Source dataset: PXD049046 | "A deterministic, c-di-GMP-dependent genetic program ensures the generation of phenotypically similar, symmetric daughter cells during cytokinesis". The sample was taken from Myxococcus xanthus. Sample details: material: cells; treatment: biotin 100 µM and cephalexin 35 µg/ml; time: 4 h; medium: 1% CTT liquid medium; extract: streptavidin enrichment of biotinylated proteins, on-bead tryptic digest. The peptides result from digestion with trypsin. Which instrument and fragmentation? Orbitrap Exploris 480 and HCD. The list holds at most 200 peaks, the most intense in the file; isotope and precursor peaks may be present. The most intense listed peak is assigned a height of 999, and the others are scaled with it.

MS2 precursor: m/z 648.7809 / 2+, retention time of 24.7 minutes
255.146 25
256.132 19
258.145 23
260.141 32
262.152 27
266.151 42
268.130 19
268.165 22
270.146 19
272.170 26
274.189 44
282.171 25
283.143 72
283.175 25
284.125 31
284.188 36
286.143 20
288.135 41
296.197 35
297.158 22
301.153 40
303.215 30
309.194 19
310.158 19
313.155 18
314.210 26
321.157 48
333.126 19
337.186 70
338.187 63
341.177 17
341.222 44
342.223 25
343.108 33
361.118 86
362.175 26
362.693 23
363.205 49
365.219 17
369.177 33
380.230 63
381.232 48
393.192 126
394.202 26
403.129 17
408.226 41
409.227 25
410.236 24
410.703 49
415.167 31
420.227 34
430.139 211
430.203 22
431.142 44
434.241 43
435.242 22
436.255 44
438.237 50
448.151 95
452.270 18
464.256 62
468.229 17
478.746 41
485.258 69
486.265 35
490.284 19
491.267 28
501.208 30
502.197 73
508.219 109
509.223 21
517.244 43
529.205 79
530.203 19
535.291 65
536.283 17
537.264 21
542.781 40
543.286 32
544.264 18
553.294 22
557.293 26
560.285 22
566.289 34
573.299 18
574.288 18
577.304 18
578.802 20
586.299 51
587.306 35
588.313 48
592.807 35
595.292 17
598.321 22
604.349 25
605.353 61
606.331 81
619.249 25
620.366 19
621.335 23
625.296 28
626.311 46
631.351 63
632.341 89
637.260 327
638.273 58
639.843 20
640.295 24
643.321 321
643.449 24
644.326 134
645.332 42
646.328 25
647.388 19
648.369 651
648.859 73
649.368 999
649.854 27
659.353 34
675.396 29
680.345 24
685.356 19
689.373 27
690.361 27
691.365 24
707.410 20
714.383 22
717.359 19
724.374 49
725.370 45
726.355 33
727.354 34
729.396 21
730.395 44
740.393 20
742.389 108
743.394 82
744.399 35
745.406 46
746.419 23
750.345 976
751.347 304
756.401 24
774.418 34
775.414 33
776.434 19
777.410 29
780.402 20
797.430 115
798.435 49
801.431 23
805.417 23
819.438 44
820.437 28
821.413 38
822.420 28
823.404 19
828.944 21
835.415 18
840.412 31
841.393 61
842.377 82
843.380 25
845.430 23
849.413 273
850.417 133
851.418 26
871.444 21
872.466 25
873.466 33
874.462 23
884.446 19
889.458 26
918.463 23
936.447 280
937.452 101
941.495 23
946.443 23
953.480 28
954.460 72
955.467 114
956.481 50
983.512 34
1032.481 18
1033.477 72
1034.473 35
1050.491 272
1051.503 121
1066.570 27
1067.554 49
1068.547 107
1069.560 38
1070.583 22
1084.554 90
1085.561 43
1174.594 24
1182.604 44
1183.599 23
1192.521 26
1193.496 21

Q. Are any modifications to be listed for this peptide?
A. No, none.

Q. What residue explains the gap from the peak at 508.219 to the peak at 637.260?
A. Gap of 129.041 observed, consistent with residue mass 129.043 for glutamate (E).

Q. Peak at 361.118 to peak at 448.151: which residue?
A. A gap of 87.033 fits serine (S), residue mass 87.032.

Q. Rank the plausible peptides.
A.
* DMNSVIEDMSR (high, 99%)

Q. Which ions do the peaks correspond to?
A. y6 (750.35), y5 (637.26), y6 13C (751.35), y8 (936.45), y7 (849.41), y9 (1050.49), b4-H2O (430.14), y7 13C (850.42), y3 (393.19), y9 13C (1051.50), y4 (508.22), y8 13C (937.45), b4 (448.15), b3 (361.12), b5-H2O (529.21), internal NSV-H2O (283.14), b4-H2O 13C (431.14), internal NSV (301.15), b3-H2O (343.11), y2 (262.15), y7 13C2 (851.42), y5-H2O (619.25), y4 13C (509.22), a3 (333.13), y9-H2O (1032.48)

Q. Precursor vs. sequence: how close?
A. Calc. m/z 648.7816, error -1.0 ppm.

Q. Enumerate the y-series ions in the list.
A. y2, y3, y4, y5, y6, y7, y8 and y9.

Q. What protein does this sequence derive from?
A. TonB-dependent transporter Oar (oar, P38370), residues 790 to 800 (other genes whose proteins hold it: 1).

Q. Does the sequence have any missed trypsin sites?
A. Zero missed sites.